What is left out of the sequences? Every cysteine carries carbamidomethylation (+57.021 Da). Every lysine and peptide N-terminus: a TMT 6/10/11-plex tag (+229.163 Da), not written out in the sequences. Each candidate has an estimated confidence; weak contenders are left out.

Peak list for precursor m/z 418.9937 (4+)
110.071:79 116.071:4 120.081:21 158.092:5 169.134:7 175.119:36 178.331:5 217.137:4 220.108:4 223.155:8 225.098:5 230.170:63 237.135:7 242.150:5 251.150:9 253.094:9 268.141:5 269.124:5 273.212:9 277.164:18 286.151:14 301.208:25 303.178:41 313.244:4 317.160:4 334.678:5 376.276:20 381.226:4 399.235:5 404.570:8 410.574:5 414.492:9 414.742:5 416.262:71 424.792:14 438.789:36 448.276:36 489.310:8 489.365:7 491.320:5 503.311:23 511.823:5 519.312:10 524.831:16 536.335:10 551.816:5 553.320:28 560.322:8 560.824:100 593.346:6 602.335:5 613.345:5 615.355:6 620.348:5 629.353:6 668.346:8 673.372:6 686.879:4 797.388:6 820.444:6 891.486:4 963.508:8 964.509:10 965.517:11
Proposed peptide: AFAKEDHLQR, 0.99
Matched intensity: 78% | Cleavages seen: 9 of 9 | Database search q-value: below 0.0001 | Species: Homo sapiens | Residues the ladder does not order: none
Annotation:
110.071  immonium H
120.081  immonium F
158.092  y_1-NH3+
175.119  y_1+
223.155  HL-CO internal
225.098  DH-CO internal
230.170  intact tag
242.150  LQ internal
251.150  HL internal
253.094  DH internal
273.212  a_1+
277.164  y_4++
286.151  y_2-NH3+
301.208  b_1+
303.178  y_2+
334.678  y_5++
399.235  y_3-NH3+
414.492  prec-H2O++++
414.742  prec-H2O++++ M+1
416.262  y_3+
438.789  b_4++
448.276  b_2+
491.320  a_3+
503.311  b_5++
519.312  b_3+
551.816  b_6-H2O++
553.320  y_4+
560.824  b_6++
602.335  KED internal
613.345  y_8++
620.348  b_7-H2O++
629.353  b_7++
668.346  y_5+
673.372  AKED internal
686.879  y_9++
797.388  y_6+

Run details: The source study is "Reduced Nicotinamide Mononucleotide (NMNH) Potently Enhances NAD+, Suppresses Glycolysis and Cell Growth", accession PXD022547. The material is from Homo sapiens. Sample details: material: cultured cells. Protease for the digest: trypsin. The peptide ions were fragmented by HCD; the mass spectrometer was Orbitrap Fusion Lumos.